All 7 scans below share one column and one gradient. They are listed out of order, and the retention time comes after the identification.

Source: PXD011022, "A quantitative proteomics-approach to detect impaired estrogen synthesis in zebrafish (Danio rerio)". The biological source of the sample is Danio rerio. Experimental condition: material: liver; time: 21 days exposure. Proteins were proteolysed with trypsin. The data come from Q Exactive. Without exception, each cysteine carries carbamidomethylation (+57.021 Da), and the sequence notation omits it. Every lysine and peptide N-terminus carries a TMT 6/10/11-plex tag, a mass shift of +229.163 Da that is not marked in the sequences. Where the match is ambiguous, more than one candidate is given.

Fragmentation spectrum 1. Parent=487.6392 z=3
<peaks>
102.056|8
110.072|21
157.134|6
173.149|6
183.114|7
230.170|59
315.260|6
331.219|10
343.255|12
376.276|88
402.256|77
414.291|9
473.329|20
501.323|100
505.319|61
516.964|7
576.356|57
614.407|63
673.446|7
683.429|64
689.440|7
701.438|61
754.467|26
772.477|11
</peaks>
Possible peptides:
1. TAVLSALAEK [0.99]
Interpreted peaks: 501.323 (b3) | 376.276 (y1) | 402.256 (b2) | 683.429 (b5-H2O) | 614.407 (b4) | 505.319 (y2) | 701.438 (b5) | 230.170 (tag ion) | 576.356 (y3) | 754.467 (b6-H2O) | 473.329 (a3) | 772.477 (b6) | 331.219 (b1) | 102.056 (E immonium) | 673.446 (a5) | 689.440 (y4)
Eluted at 56.5 min

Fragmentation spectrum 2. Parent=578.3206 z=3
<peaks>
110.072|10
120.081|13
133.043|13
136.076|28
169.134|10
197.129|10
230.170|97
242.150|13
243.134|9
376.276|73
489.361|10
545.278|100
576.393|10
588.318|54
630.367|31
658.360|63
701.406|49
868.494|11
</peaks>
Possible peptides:
1. EGELPICESLK [0.99]
Interpreted peaks: 545.278 (b3) | 230.170 (tag ion) | 376.276 (y1) | 658.360 (b4) | 630.367 (a4) | 133.043 (C(cam) immonium) | 868.494 (b6) | 576.393 (y3) | 489.361 (y2) | 243.134 (int. EL)
Eluted at 48.6 min

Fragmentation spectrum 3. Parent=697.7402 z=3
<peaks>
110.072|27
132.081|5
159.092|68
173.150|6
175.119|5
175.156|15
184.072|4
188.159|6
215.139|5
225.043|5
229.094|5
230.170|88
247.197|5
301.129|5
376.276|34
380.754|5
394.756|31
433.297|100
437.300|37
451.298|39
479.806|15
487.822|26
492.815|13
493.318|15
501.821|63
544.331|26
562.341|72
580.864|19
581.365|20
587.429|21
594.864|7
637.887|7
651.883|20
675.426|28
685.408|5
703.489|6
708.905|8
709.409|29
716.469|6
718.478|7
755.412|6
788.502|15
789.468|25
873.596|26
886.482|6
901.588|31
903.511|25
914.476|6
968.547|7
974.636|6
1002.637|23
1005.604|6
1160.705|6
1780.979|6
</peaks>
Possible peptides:
1. KGSGLTWNNLEGK [0.99]
Interpreted peaks: 433.297 (y2) | 230.170 (tag ion) | 562.341 (y3) | 159.092 (W immonium) | 501.821 (b6++) | 451.298 (b5++) | 376.276 (y1) | 901.588 (b5) | 394.756 (b4++) | 675.426 (y4) | 544.331 (y3-H2O) | 873.596 (a5) | 903.511 (y6) | 789.468 (y5) | 1002.637 (b6) | 587.429 (b1) | 651.883 (b8++) | 493.318 (b6-H2O++ M+1) | 788.502 (b4) | 492.815 (b6-H2O++) | 708.905 (b9++) | 594.864 (b7++) | 974.636 (a6) | 703.489 (a3) | 886.482 (y6-NH3) | 215.139 (int. LT) | 301.129 (int. WN) | 229.094 (int. NN)
Eluted at 38.6 min

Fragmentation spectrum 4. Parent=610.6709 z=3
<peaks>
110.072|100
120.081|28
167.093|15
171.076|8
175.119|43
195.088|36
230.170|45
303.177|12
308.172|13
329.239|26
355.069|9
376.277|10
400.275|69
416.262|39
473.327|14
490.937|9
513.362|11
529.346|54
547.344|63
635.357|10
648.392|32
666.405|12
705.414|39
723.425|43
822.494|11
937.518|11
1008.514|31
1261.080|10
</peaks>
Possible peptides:
1. VAFTGSTDVGHLIQR [0.99]
Interpreted peaks: 110.072 (H immonium) | 400.275 (b2) | 547.344 (b3) | 529.346 (y4) | 230.170 (tag ion) | 175.119 (y1) | 723.425 (y6) | 705.414 (b5) | 416.262 (y3) | 195.088 (int. GH) | 648.392 (b4) | 1008.514 (b8) | 120.081 (F immonium) | 329.239 (b1) | 167.093 (int. GH-CO) | 308.172 (int. GHL) | 666.405 (y5) | 303.177 (y2) | 937.518 (y8) | 822.494 (y7)
Eluted at 43.1 min

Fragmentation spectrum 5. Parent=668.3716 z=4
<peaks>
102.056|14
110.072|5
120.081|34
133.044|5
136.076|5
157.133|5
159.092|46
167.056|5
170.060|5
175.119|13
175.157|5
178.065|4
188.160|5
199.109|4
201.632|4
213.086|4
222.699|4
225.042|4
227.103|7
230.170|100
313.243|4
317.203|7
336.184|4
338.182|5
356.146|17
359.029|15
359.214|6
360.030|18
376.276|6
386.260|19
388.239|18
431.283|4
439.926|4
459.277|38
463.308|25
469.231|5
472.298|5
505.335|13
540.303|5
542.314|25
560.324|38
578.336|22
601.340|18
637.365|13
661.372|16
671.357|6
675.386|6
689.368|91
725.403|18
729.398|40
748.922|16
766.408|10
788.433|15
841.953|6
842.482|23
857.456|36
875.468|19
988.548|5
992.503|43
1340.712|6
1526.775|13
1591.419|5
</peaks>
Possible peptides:
1. SAATEVSLWFKPEELVSYR [0.90]
Interpreted peaks: 230.170 (tag ion) | 689.368 (b5) | 159.092 (W immonium) | 992.503 (y8) | 560.324 (b4) | 459.277 (b3) | 857.456 (b7-H2O) | 120.081 (F immonium) | 542.314 (b4-H2O) | 875.468 (b7) | 388.239 (b2) | 356.146 (int. PEE) | 661.372 (y14+++) | 748.922 (y10++) | 788.433 (b6) | 102.056 (E immonium) | 637.365 (y5) | 505.335 (int. FK) | 175.119 (y1) | 766.408 (y6) | 317.203 (b1) | 227.103 (int. PE) | 671.357 (b5-H2O) | 841.953 (y11++) | 675.386 (y9++) | 988.548 (b8) | 469.231 (int. PEEL) | 136.076 (Y immonium) | 338.182 (y2) | 199.109 (int. PE-CO) | 431.283 (a3)
Eluted at 104.6 min

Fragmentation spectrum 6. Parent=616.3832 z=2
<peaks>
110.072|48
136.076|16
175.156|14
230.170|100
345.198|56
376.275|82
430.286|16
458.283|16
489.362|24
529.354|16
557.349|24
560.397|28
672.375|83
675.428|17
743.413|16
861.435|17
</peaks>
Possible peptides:
1. DLVDALK [0.99]
Interpreted peaks: 230.170 (tag ion) | 672.375 (b4) | 376.275 (y1) | 345.198 (b1) | 560.397 (y3) | 489.362 (y2) | 557.349 (b3) | 675.428 (y4) | 458.283 (b2) | 743.413 (b5) | 430.286 (a2) | 529.354 (a3)
Eluted at 49.8 min

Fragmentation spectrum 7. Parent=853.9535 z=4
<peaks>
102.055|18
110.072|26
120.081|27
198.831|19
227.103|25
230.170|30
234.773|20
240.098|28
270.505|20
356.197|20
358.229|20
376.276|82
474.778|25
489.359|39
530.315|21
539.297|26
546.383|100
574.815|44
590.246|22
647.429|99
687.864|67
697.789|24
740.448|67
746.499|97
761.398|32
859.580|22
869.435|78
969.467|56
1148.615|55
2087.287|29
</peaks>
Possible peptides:
1. QTAPIHAEAPEFTDMSVEQEILVTGIK [0.99]
Interpreted peaks: 546.383 (y3) | 647.429 (y4) | 746.499 (y5) | 376.276 (y1) | 869.435 (b14++) | 740.448 (b5) | 687.864 (b11++) | 969.467 (b16-H2O++) | 1148.615 (b9) | 574.815 (b9++) | 489.359 (y2) | 761.398 (b12++) | 230.170 (tag ion) | 120.081 (F immonium) | 110.072 (H immonium) | 539.297 (b8++) | 474.778 (b7++) | 227.103 (int. PE) | 859.580 (y6) | 590.246 (int. PEFTD) | 530.315 (b3) | 358.229 (b1) | 102.055 (E immonium)
Eluted at 95.0 min